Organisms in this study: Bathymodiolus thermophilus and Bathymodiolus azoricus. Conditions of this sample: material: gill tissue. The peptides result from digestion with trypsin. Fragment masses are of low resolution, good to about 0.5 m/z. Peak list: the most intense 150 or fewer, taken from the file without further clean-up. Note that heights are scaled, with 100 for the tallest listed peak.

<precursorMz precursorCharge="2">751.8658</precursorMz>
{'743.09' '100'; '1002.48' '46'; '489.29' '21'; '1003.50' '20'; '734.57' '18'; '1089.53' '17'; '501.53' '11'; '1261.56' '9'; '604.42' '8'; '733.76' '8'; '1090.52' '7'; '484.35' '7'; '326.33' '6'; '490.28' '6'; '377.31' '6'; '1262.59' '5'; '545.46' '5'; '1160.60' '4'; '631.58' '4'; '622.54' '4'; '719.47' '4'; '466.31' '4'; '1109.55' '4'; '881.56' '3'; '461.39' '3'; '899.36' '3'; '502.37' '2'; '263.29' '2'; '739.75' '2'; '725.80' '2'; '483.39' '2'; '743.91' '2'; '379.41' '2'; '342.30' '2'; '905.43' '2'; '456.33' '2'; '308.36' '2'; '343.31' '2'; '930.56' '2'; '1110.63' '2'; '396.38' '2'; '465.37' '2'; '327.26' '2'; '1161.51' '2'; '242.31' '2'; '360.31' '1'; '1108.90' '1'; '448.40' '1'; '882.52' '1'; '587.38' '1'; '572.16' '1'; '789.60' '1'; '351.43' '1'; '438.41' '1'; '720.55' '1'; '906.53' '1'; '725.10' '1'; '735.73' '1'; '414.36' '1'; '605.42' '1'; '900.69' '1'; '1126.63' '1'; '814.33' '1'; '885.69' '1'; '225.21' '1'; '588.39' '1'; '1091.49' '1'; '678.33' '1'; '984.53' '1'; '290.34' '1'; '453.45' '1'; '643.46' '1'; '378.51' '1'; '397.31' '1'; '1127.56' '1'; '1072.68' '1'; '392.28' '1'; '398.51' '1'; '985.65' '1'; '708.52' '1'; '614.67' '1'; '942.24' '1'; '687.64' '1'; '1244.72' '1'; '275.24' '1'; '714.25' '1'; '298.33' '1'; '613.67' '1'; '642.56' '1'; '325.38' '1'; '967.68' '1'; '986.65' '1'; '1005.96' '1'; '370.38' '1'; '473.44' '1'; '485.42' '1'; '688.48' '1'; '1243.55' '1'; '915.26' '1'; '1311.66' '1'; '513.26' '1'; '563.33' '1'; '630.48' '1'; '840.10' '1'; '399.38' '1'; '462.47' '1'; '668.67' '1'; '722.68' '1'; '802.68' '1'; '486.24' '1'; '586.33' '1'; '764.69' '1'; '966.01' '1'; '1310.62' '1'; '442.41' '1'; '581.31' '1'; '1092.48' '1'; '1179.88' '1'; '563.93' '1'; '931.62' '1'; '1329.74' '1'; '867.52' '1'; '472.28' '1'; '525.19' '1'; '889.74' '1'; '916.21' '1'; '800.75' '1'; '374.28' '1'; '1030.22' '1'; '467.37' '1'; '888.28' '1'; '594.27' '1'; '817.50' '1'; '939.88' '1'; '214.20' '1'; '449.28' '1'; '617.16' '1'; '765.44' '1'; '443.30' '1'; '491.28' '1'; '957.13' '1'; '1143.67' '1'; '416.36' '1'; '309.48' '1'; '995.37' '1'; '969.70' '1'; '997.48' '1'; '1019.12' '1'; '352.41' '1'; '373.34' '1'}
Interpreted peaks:
326.33,b3-17
377.31,y3
483.39,b5-18
484.35,b5-17
485.42,b5-17 M+1
501.53,b5
502.37,b5 M+1
545.46,y9^2+
604.42,y5
605.42,y5 M+1
622.54,y11-18^2+
631.58,y11^2+
719.47,y6
720.55,y6 M+1
743.09,precursor-18^2+
881.56,b8-18
882.52,b8-18 M+1
899.36,b8
1002.48,y8
1003.50,y8 M+1
1089.53,y9
1090.52,y9 M+1
1109.55,b10-17
1110.63,b10-17 M+1
1160.60,y10
1161.51,y10 M+1
1261.56,y11
1262.59,y11 M+1
Proposed peptides: {"QLTASPWDNISDR": 0.99}
PTMs: none
Mass error: +0.6 ppm
Share of listed intensity explained: 64%
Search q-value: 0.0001